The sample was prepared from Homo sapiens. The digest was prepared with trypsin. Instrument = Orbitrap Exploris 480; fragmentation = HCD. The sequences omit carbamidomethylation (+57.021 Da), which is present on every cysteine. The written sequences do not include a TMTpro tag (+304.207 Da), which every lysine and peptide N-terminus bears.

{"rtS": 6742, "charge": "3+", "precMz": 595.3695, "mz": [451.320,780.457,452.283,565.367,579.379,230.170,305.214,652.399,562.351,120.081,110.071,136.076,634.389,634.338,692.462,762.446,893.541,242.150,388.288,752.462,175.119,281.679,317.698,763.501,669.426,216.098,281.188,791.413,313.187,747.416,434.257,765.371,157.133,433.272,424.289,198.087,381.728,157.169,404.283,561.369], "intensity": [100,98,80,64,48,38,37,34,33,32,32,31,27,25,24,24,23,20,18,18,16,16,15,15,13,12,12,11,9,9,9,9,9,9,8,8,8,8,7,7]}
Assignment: FISQLQALQK (confidence 99%)
Formula: C70[13C]14H140N16[15N]4O21
Mass error: +0.8 ppm
Explained intensity: 73%
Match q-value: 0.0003
Residues the ladder does not order: none
Assigned peaks: 120.08: Imm-F | 198.09: SQ-H2O internal | 216.10: SQ internal | 242.15: QL internal | 281.68: y2-NH3^2+ | 305.21: intact tag | 313.19: LQA internal | 424.29: a1 | 451.32: y1 | 452.28: b1 | 561.37: y2-H2O | 562.35: y2-NH3 | 565.37: b2 | 579.38: y2 | 634.39: b3-H2O | 652.40: b3 | 692.46: y3 | 752.46: a4 | 762.45: b4-H2O | 763.50: y4 | 780.46: b4 | 893.54: b5